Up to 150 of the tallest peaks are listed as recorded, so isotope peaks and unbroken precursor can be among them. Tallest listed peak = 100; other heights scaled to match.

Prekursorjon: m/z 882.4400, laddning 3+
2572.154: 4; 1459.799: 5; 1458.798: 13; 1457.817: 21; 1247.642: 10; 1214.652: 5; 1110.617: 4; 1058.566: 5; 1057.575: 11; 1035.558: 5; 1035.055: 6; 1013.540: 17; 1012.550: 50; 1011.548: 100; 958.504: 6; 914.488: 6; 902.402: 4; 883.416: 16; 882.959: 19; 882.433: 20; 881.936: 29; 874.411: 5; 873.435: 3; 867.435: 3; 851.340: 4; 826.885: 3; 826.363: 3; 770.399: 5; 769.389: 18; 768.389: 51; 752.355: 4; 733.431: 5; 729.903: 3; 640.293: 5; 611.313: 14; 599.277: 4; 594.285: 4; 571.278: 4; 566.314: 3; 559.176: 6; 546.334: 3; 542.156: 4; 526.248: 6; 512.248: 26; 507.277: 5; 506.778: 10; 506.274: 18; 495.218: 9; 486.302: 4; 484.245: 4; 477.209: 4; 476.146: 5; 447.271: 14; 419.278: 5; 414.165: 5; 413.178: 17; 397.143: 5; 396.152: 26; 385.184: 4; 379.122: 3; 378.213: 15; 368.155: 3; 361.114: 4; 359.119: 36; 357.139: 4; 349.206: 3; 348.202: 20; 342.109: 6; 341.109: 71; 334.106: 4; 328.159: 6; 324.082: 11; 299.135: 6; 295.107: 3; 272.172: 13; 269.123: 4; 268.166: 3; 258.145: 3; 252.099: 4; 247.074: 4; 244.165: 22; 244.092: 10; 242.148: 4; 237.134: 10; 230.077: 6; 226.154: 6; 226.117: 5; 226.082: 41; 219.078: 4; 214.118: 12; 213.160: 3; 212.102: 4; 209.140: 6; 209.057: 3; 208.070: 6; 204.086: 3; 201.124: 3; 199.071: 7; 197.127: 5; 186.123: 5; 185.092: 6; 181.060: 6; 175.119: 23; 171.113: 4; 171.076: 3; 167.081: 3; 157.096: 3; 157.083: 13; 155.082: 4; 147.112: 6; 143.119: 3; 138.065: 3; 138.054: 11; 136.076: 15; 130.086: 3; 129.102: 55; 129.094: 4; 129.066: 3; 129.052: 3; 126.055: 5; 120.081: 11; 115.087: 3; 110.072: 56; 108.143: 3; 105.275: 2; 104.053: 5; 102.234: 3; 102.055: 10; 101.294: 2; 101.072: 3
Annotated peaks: 147.112 [y1 +K]; 244.165 [y2 +P]; 486.302 [y4 +NK]; 914.488 [y8]; 1011.548 [y9 +P]; 506.274 [y9++]; 1110.617 [y10 +V]; 1457.817 [y13 +PIH]; 244.092 [b2 +EN]; 359.119 [b3 +D]; 129.102 [y1-H2O]; 130.086 [y1-NH3]; 226.154 [y2-H2O]; 226.082 [b2-H2O]; 341.109 [b3-H2O]; 559.176 [b5-H2O]; 102.055 [a1]; 299.135 [internal-PSN]; 328.159 [internal-NNV]; 334.106 [internal-DMS]; 348.202 [internal-PIH]; 361.114 [internal-NDM]; 413.178 [internal-PSNN]; 447.271 [internal-VPIH]; 512.248 [internal-PSNNV]; 526.248 [internal-PPTTE]; 611.313 [internal-PSNNVV]; 640.293 [internal-PPTTEN]; 104.053 [immonium M]; 110.072 [immonium H]; 342.109 [b3-H2O iso1]; 349.206 [internal-PIH iso1]; 506.778 [y9++ iso1]; 507.277 [y9++ iso2]; 1012.550 [y9 iso1]
Peptide candidates:
#1 ENDMSPSNNVVPIHVPPTTENKPK picked at isotope +1 [0.75]
#2 ENDMSPSNN(+0.98)VVPIHVPPTTENKPK [0.10]
#3 ENDMSPSN(+0.98)NVVPIHVPPTTENKPK [0.05]
Protein match: Ras-related protein Rab-11A (RAB11A, P62491); Location: 186-209

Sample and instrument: The sample material stems from Homo sapiens. Recorded for this sample: material: breast tumor biopsy tissue; clinical group: breast adenocarcinoma. Protein cleavage by trypsin. Precursors were fragmented using HCD.